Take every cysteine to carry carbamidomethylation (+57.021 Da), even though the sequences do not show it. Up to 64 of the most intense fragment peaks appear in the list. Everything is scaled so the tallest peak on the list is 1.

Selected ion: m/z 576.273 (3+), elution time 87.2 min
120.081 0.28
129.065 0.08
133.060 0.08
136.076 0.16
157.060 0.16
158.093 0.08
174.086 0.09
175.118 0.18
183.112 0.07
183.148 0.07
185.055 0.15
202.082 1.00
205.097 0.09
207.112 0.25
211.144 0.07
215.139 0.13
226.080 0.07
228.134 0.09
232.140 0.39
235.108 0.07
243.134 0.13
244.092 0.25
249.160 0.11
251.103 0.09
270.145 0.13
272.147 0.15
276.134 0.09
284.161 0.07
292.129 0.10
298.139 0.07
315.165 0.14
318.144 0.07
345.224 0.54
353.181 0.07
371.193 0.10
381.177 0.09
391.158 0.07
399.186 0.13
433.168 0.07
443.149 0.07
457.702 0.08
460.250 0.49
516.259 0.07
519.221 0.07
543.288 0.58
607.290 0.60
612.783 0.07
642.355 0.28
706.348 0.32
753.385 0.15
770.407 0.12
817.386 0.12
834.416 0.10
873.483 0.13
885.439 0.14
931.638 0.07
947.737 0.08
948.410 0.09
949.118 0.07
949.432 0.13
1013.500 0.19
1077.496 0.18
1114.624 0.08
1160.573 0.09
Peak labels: 202.082 b2 | 607.290 y5 | 543.288 y5-64 | 345.224 y3 | 460.250 y4 | 232.140 y2 | 706.348 y6 | 642.355 y6-64 | 120.081 F immonium | 207.112 int. SF-28 | 244.092 int. DQ | 1013.500 y10-64 | 1077.496 y10 | 175.118 y1 | 185.055 b2-17 | 315.165 b3 | 885.439 y8-64 | 215.139 int. LT | 399.186 b4-17 | 949.432 y8 | 817.386 y7-17 | 834.416 y7 | 292.129 int. SFG | 276.134 int. FGA | 205.097 int. FG | 174.086 a2 | 228.134 int. NL | 1160.573 y11-64 | 129.065 int. GA | 158.093 y1-17 | 235.108 int. SF | 612.783 y11^2 | 391.158 int. FGAD | 298.139 b3-17
Top candidate: SNLTSFGADQVM(ox)DLGR, 99%
Calculated monoisotopic mass: 1725.7992 Da | Bonds covered: 12 of 15 | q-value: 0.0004 | From protein: Solute carrier family 15 member 3 (SLC15A3, Q8IY34) | Protein positions: 177-192 | Taxon: Homo sapiens

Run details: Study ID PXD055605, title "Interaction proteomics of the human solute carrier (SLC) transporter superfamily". Organism of origin: Homo sapiens. Sample details: strain: HEK 293 Jump In T-REx; material: cells; genotype: overexpression of strep-HA-tagged SLC15A3; treatment: doxycycline induction; dose: 1 µg/mL doxycycline; time: 24 h induction; medium: high-glucose DMEM with 10% FBS; extract: StrepTactin affinity purification. The digesting enzyme was trypsin. Recorded with HCD fragmentation (instrument: Q Exactive).